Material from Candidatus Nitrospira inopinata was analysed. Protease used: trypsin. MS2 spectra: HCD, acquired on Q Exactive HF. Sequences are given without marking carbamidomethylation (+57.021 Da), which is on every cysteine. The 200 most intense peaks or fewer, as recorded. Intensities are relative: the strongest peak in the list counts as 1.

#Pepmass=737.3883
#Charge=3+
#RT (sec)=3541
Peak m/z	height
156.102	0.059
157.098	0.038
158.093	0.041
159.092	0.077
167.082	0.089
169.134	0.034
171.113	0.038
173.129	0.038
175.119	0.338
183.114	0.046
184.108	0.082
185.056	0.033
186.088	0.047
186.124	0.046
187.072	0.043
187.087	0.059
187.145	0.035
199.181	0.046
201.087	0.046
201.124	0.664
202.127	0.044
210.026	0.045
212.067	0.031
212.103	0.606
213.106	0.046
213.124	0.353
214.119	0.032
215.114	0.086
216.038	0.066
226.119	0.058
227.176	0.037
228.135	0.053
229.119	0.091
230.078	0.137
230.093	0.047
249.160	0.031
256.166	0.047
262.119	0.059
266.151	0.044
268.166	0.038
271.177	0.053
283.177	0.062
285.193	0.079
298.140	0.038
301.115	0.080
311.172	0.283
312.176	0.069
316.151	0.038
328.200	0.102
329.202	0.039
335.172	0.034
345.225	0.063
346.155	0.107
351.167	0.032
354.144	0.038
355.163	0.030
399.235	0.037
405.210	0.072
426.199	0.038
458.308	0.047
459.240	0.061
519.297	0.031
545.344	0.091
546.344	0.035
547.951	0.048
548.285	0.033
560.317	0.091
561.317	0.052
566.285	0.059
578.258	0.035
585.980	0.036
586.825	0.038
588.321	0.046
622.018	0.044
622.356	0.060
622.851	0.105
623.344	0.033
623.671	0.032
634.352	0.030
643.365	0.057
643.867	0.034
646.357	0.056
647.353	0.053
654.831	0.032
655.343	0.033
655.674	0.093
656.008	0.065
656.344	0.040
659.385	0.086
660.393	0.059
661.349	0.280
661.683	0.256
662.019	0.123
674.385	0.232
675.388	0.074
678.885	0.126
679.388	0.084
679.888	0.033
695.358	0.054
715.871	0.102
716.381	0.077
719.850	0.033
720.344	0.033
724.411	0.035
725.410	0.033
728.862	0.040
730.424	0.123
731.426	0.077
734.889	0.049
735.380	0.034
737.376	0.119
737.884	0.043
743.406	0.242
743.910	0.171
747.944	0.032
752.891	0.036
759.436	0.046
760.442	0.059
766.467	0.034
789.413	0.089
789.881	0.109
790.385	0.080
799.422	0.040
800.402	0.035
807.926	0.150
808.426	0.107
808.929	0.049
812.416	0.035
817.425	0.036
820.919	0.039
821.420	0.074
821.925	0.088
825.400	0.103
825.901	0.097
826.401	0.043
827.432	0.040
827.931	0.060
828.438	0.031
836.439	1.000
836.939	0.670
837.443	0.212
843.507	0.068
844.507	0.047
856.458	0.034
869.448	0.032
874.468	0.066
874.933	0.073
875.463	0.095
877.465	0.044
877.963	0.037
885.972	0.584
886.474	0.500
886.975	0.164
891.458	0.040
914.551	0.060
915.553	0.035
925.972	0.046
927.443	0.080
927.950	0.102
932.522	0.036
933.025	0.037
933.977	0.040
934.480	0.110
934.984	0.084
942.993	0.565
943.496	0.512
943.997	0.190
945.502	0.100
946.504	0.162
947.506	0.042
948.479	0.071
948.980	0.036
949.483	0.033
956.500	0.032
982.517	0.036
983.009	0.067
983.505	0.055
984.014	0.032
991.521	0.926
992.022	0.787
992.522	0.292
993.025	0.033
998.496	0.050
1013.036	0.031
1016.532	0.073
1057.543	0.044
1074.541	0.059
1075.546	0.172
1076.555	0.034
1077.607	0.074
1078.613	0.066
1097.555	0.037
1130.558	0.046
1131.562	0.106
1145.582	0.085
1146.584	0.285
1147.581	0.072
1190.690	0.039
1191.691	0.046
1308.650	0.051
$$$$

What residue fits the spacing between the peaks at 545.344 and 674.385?
The step is 129.041; glutamate (E) has residue mass 129.043 and matches it.

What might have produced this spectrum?
DIPNVGEEALRNLDESGIIR 99%

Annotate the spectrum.
int VG 157.098 | y(1)-17 158.093 | int GI 171.113 | y(1) 175.119 | int PN-28 184.108 | int NV-28 186.124 | int GE 187.072 | int II-28 199.181 | int EA 201.087 | a(2) 201.124 | a(2) iso1 202.127 | int PN 212.103 | int PN iso1 213.106 | int NV 214.119 | int II 227.176 | int NL 228.135 | b(2) 229.119 | y(2)-17 271.177 | int PNV 311.172 | int PNV iso1 312.176 | y(4) 458.308 | y(5) 545.344 | y(5) iso1 546.344 | y(10)(2+) 586.825 | y(11)(2+) 643.365 | y(11)(2+) iso1 643.867 | b(12)(2+) 654.831 | y(18)(3+) 661.349 | y(18)(3+) iso1 661.683 | y(18)(3+) iso2 662.019 | y(6) 674.385 | y(6) iso1 675.388 | y(12)(2+) 678.885 | y(12)(2+) iso1 679.388 | y(12)(2+) iso2 679.888 | y(13)-17(2+) 734.889 | y(13)(2+) 743.406 | y(13)(2+) iso1 743.910 | y(7) 789.413 | y(14)-17(2+) 799.422 | y(14)(2+) 807.926 | y(14)(2+) iso1 808.426 | y(14)(2+) iso2 808.929 | y(15)-18(2+) 827.432 | y(15)-17(2+) 827.931 | y(15)-17(2+) iso1 828.438 | y(15)(2+) 836.439 | y(15)(2+) iso1 836.939 | y(15)(2+) iso2 837.443 | y(16)-17(2+) 877.465 | y(16)-17(2+) iso1 877.963 | y(16)(2+) 885.972 | y(16)(2+) iso1 886.474 | y(16)(2+) iso2 886.975 | y(17)-17(2+) 934.480 | y(17)-17(2+) iso1 934.984 | y(17)(2+) 942.993 | y(17)(2+) iso1 943.496 | y(17)(2+) iso2 943.997 | y(18)-18(2+) 982.517 | y(18)-17(2+) 983.009 | y(18)-17(2+) iso1 983.505 | y(18)-17(2+) iso2 984.014 | y(18)(2+) 991.521 | y(18)(2+) iso1 992.022 | y(18)(2+) iso2 992.522 | y(18)(2+) iso3 993.025 | y(9) 1016.532 | b(12) 1308.650